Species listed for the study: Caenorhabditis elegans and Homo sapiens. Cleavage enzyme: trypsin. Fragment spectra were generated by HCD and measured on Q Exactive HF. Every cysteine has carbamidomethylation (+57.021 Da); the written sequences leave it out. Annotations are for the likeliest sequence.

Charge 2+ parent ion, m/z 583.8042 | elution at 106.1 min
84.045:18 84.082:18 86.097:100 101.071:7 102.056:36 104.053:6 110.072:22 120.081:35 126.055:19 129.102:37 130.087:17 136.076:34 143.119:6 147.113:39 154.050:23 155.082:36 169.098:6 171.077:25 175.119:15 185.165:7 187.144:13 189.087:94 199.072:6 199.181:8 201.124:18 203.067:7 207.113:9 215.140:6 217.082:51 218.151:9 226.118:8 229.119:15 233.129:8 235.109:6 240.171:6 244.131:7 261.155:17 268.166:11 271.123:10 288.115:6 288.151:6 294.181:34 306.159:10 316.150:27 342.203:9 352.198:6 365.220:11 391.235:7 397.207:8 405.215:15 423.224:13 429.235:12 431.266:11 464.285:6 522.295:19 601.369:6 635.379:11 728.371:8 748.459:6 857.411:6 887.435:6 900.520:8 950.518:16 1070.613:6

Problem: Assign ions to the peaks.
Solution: 84.045 E-18 immonium, 84.082 K-17 immonium, 86.097 L/I immonium, 102.056 E immonium, 120.081 F immonium, 129.102 y1-18, 130.087 y1-17, 147.113 y1, 189.087 a2, 199.072 b2-18, 201.124 int(DL-28), 203.067 int(SD), 217.082 b2, 229.119 int(DL), 294.181 y2, 316.150 int(SDL), 342.203 int(DLI), 405.215 y3-18, 423.224 y3, 429.235 int(SDLI), 522.295 y4, 635.379 y5, 748.459 y6, 950.518 y8

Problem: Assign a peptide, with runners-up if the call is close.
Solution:
1) SESDLIVEFK, confident, 99%

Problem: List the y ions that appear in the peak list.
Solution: y1, y2, y3, y4, y5, y6 and y8.

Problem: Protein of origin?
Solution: Domain of unknown function WSN domain-containing protein (CELE_M70.1, U4PFG4, Caenorhabditis elegans), residues 491 to 500; number of other genes with the same peptide: 1.

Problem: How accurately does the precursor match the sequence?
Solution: The computed m/z is 583.8006; the error is therefore +6.1 ppm.